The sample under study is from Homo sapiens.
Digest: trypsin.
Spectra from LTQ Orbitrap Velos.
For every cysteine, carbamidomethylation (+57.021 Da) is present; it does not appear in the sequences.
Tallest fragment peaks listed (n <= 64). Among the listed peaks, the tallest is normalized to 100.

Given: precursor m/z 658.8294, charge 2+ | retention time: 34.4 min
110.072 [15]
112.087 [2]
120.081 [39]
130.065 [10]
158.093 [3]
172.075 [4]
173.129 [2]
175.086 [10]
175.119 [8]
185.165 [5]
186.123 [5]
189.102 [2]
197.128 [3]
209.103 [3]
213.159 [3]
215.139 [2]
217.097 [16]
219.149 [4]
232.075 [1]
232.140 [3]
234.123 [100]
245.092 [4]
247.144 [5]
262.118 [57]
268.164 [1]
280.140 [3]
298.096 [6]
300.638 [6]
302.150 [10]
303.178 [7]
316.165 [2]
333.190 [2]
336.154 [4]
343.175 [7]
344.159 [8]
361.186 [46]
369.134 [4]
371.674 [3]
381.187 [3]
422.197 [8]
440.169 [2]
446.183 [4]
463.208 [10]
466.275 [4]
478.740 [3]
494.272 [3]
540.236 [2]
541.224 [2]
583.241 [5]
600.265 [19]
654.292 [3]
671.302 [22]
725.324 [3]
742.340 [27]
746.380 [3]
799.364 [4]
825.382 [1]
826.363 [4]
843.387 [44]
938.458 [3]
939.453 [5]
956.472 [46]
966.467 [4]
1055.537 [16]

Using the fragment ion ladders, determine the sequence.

The precursor m/z of 658.8294 at charge 2+ translates to a neutral mass of 1315.644 Da.

With water plus a proton (19.018) as the starting point, the y ladder from the C-terminus reads:
y1 175.119: +156.101 = R
y2 232.140: +57.021 = G
y3 303.178: +71.038 = A
y4 463.208: +160.030 = C(+57.02)
y5 600.265: +137.057 = H
y6 671.302: +71.037 = A
y7 742.340: +71.038 = A
y8 843.387: +101.047 = T
y9 956.472: +113.085 = L/I
y10 1055.537: +99.065 = V
From the last y ion up to MH+: 261.11 = possibly F + N (order not shown)

b series (read from the N-terminus; start 1.007, a proton):
b2 262.118: +261.111 = possibly F + N (order not shown)
b3 361.186: +99.068 = V

Combined: <261.111>VLTAAHCAGR. These steps give only the mass of each gap. L stands for leucine or isoleucine, which have the same mass.

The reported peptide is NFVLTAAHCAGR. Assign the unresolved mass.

- NF: calculated 261.111, observed 261.111
Its calculated mass is 1315.646 Da, and the precursor gives 1315.644.

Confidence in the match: high
Fragment assignments: 110.072 (imm(H)), 112.087 (imm(R-NH3)), 120.081 (imm(F)), 158.093 (y1-NH3), 175.119 (y1), 185.165 (internal VL-CO), 197.128 (internal LT-H2O), 209.103 (internal AH), 213.159 (internal VL), 215.139 (internal LT), 219.149 (internal FV-CO), 232.075 (internal CA), 232.140 (y2), 234.123 (a2), 245.092 (b2-NH3), 247.144 (internal FV), 262.118 (b2), 280.140 (internal AAH), 298.096 (internal HC), 303.178 (y3), 333.190 (a3), 336.154 (y6++), 343.175 (b3-H2O), 344.159 (b3-NH3), 361.186 (b3), 369.134 (internal AHC), 371.674 (y7++), 381.187 (internal TAAH), 422.197 (y8++), 440.169 (internal AAHC), 446.183 (y4-NH3), 463.208 (y4), 478.740 (y9++), 583.241 (y5-NH3), 600.265 (y5), 671.302 (y6), 742.340 (y7), 825.382 (y8-H2O), 826.363 (y8-NH3), 843.387 (y8), 938.458 (y9-H2O), 939.453 (y9-NH3), 956.472 (y9), 1055.537 (y10)